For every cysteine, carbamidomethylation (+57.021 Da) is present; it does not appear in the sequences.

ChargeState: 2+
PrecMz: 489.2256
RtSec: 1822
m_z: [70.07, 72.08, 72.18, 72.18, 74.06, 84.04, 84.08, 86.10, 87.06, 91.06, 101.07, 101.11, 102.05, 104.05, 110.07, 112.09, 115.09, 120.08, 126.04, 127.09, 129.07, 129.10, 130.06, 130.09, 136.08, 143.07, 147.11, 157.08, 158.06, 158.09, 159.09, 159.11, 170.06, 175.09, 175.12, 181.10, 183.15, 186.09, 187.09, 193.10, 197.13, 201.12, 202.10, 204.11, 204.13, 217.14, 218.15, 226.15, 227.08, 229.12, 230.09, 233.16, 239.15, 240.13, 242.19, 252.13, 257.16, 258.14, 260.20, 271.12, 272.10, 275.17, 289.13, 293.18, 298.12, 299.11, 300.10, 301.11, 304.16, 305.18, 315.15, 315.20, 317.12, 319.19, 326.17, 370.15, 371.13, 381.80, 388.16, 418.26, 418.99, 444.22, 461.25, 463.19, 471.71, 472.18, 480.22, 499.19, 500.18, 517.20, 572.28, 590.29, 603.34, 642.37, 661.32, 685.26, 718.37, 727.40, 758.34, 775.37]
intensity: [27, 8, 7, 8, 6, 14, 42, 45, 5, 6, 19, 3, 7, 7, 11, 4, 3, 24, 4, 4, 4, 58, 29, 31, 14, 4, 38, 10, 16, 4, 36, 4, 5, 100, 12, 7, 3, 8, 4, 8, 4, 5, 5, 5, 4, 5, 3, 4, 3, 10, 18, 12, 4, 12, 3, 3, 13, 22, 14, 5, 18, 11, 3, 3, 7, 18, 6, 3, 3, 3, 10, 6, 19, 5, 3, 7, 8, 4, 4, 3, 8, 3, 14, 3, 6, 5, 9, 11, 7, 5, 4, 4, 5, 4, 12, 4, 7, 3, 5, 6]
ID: W(ox)NAEWQK
Reliability: fairly confident, 90%
Other contenders: none in contention
Modifications: oxidation on W1; Theoretical neutral mass: 976.4403 Da; Share of listed intensity explained: 50%; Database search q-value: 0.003; From protein: Putative Nitrite oxidoreductase, membrane subunit (NITMOv2_3624, A0A0K2GGE5); Residues: 152-158; Residues whose order the peaks leave open: none
Ion assignments:
- y1+, 147.11
- y2+, 275.17
- y3+, 461.25
- y4+, 590.29
- y5+, 661.32
- y6+, 775.37
- b2+, 317.12
- b3+, 388.16
- b4+, 517.20
- y1-H2O+, 129.10
- y1-NH3+, 130.09
- y2-H2O+, 257.16
- y2-NH3+, 258.14
- y3-NH3+, 444.22
- y4-H2O+, 572.28
- y6-NH3+, 758.34
- b2-H2O+, 299.11
- b2-NH3+, 300.10
- b3-H2O+, 370.15
- b3-NH3+, 371.13
- b4-H2O+, 499.19
- b5-H2O+, 685.26
- a1+, 175.09
- a2+, 289.13
- prec-H2O++, 480.22
- imm. E-H2O, 84.04
- imm. K-NH3, 84.08
- imm. N, 87.06
- imm. Q, 101.07
- imm. K, 101.11
- imm. E, 102.05
- imm. W, 159.09

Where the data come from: The origin of the sample is Nitrospira moscoviensis. The sample: run type: fraction series; strain: M-1; genome: NZ_CP011801.1; material: cells; medium: NOB mineral salts medium with nitrite; setting: membrane bioreactor, steady state; extract: soluble protein fraction, high pH reversed-phase fractionated; fraction: high pH fraction 3. The digesting enzyme was trypsin. Instrument used: Q Exactive.